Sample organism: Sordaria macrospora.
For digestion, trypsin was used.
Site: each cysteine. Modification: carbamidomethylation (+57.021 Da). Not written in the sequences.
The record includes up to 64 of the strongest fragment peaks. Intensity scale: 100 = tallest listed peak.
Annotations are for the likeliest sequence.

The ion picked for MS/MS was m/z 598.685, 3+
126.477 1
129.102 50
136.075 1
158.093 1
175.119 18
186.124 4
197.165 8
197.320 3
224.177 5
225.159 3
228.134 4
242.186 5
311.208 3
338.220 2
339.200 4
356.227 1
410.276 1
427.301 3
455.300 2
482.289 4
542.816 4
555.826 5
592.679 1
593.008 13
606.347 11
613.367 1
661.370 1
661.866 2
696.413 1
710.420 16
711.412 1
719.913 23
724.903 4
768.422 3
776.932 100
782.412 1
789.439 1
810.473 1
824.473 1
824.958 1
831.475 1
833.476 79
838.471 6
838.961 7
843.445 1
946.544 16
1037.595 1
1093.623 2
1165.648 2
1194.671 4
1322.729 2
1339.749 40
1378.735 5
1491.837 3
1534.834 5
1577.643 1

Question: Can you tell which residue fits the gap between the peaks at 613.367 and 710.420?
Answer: A residue mass of 97.053, that of proline (P), matches the observed gap of 97.053.

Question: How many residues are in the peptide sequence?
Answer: The peptide has 15 residues.

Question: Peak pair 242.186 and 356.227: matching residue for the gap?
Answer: Delta = 114.041; match: asparagine (N) (residue mass 114.043).

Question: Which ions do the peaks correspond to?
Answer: y1 at 175.119, y5 at 613.367, y6 at 710.420, y8++ at 482.289, y9++ at 555.826, y10++ at 606.347, y11 at 1339.749, y12++ at 719.913, y13++ at 776.932, y14++ at 833.476, b2 at 242.186, b3 at 356.227, b4 at 455.300, b7 at 831.475, b9++ at 542.816, b12++ at 696.413, b14++ at 810.473, y1-NH3 at 158.093, y8-NH3 at 946.544, y9-NH3 at 1093.623, y10-NH3 at 1194.671, y11-NH3 at 1322.729, y11-H2O++ at 661.370, y11-NH3++ at 661.866, y13-NH3++ at 768.422, y14-H2O++ at 824.473, y14-NH3++ at 824.958, b2-H2O at 224.177, b2-NH3 at 225.159, b3-H2O at 338.220, b3-NH3 at 339.200, a4 at 427.301, precursor-H2O+++ at 592.679, precursor-NH3+++ at 593.008, int. LN at 228.134

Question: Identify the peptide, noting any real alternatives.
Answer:
1. KLNVQTFPRPPLVER	secure, 99%

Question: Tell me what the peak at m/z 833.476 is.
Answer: At m/z 833.476 the ion is y14++, which denotes the last 14 residues (LNVQTFPRPPLVER), charge 2+.

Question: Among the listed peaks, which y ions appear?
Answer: y1, y5, y6, y8, y9, y10, y11, y12, y13 and y14.